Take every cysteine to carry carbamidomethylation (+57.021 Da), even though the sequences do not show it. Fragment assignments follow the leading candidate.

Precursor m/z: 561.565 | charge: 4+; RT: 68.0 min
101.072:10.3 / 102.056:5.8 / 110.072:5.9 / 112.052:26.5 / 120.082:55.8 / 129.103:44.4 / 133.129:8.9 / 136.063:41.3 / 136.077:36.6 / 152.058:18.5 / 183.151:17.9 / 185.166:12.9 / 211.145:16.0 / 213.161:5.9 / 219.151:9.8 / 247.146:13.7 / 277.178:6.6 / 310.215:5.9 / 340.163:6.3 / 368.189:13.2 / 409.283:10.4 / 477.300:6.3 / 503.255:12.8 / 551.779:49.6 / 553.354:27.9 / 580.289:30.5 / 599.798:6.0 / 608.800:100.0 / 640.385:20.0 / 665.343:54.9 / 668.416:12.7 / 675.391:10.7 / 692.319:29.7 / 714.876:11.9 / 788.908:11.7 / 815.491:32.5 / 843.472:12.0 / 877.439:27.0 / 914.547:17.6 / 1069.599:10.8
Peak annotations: {"692.32": "y6+", "877.44": "y8+", "503.26": "y10++", "551.78": "y11++", "368.19": "y11+++", "580.29": "y12++", "608.80": "y13++", "665.34": "y14++", "714.88": "y15++", "668.42": "b6+", "815.49": "b7+", "599.80": "y13-H2O++", "675.39": "b14-NH3++", "183.15": "internal PL-CO", "185.17": "internal LV-CO", "211.15": "internal PL", "213.16": "internal LV", "219.15": "internal VF-CO", "247.15": "internal VF", "310.22": "internal PLV", "409.28": "internal PLVV", "101.07": "imm Q", "120.08": "imm F"}
ID: MKPLVVFVLGGPGAGKGTQCAR 0.90
Modified residues: only the fixed ones; Chemical formula: C99H167N29O26S2; Cleavages seen: 9 of 21; Source protein: UMP-CMP kinase (CMPK1, P30085); Species: Homo sapiens; Measured neutral mass: 2242.231 Da

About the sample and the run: The sample is from Homo sapiens. The sample: extract: whole proteome; method: triplex SILAC (light/medium/heavy), basic reversed-phase fractionation, Q Exactive; silac mix: light DMSO, medium lenalidomide 1 uM, heavy lenalidomide 10 uM; fraction: A. Cleaved with trypsin. Precursor fragmentation: HCD.